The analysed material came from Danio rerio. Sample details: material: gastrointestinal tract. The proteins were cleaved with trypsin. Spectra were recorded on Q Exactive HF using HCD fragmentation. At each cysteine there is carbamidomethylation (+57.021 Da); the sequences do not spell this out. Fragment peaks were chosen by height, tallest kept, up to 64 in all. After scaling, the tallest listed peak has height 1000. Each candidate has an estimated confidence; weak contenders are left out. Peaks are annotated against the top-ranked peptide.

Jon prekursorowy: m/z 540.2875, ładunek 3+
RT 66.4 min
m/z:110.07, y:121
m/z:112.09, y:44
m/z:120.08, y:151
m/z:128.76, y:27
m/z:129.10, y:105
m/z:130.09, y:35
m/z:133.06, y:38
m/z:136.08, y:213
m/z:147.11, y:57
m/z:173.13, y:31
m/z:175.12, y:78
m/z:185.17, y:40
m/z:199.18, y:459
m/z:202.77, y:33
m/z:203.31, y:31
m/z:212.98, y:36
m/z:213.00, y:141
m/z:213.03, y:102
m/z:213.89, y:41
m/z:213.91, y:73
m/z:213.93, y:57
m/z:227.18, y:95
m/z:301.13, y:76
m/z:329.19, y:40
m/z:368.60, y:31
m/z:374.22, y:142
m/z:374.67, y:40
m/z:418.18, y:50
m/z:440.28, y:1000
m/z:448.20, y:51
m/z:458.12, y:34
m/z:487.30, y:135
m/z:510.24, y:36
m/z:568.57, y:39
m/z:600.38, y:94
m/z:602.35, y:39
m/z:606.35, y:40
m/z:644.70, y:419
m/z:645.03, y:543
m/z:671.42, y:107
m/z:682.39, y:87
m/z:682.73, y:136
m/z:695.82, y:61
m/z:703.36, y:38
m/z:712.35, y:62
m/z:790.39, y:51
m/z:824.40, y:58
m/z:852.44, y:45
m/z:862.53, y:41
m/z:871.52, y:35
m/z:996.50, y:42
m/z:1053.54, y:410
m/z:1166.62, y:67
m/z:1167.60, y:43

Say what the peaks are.
y1: 175.12
y4: 374.22
y5: 487.30
y6: 600.38
y7: 671.42
y9: 871.52
b2: 301.13
b3: 448.20
b5^2: 374.67
b6^2: 418.18
b8^2: 510.24
immonium H: 110.07
immonium R-17: 112.09
immonium F: 120.08
immonium Y: 136.08

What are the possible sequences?
YHFYHSLALLGAAR
Confidence: 99%

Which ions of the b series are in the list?
b2, b3, b5, b6 and b8.

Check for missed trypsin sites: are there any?
Count: 0.